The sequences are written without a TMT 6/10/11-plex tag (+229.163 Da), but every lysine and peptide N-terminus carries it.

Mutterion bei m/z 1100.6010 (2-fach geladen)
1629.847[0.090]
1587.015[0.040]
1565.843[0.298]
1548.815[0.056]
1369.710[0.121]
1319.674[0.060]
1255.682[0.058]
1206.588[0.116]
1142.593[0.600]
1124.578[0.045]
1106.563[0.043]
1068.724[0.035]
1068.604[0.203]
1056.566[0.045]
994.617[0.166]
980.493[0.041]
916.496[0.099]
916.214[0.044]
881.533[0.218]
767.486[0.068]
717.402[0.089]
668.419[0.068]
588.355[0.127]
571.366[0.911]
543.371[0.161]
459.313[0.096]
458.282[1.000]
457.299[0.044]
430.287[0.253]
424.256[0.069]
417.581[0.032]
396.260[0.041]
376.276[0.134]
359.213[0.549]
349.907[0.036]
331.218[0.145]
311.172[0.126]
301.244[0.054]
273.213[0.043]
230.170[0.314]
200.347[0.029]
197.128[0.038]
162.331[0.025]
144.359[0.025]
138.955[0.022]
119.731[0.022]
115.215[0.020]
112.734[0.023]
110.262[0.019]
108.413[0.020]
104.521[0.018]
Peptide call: EVIPVNIPEAQEEM(+15.99)K, probability 99%
PTMs: oxidation on M14
Chemical formula: C91[13C]8H164N20[15N]2O31S
Precursor error: +0.5 ppm
Intensity explained: 89%
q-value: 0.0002
Protein: Bifunctional glutamate/proline--tRNA ligase (EPRS1, A0A8P0SFT2)
Residues: 514-528
Precursor neutral mass: 2199.187 Da
Order not shown by the fragments: P8-E9, A10-M14
Peak annotations:
1629.847[0.090] <y12>
1587.015[0.040] <unassigned>
1565.843[0.298] <y12-CH4SO>
1548.815[0.056] <unassigned>
1369.710[0.121] <y10-CH4SO>
1319.674[0.060] <y9>
1255.682[0.058] <y9-CH4SO>
1206.588[0.116] <y8>
1142.593[0.600] <y8-CH4SO>
1124.578[0.045] <unassigned>
1106.563[0.043] <unassigned>
1068.724[0.035] <unassigned>
1068.604[0.203] <precursor-CH4SO^2+>
1056.566[0.045] <unassigned>
994.617[0.166] <b7>
980.493[0.041] <y6>
916.496[0.099] <y6-CH4SO>
916.214[0.044] <unassigned>
881.533[0.218] <b6>
767.486[0.068] <b5>
717.402[0.089] <y4-CH4SO>
668.419[0.068] <b4>
588.355[0.127] <y3-CH4SO>
571.366[0.911] <b3>
543.371[0.161] <a3>
459.313[0.096] <y2-CH4SO>
458.282[1.000] <b2>
457.299[0.044] <unassigned>
430.287[0.253] <a2>
424.256[0.069] <internal IPVN>
417.581[0.032] <unassigned>
396.260[0.041] <unassigned>
376.276[0.134] <y1>
359.213[0.549] <b1>
349.907[0.036] <unassigned>
331.218[0.145] <a1>
311.172[0.126] <internal PVN>
301.244[0.054] <unassigned>
273.213[0.043] <unassigned>
230.170[0.314] <tag ion>
200.347[0.029] <unassigned>
197.128[0.038] <internal PV>
162.331[0.025] <unassigned>
144.359[0.025] <unassigned>
138.955[0.022] <unassigned>
119.731[0.022] <unassigned>
115.215[0.020] <unassigned>
112.734[0.023] <unassigned>
110.262[0.019] <unassigned>
108.413[0.020] <unassigned>
104.521[0.018] <unassigned>

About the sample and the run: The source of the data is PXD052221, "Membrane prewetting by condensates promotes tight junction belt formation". The sample was taken from Canis lupus familiaris. The sample: strain: MDCK-II. Proteolysis: trypsin. Data acquired on Orbitrap Fusion Lumos.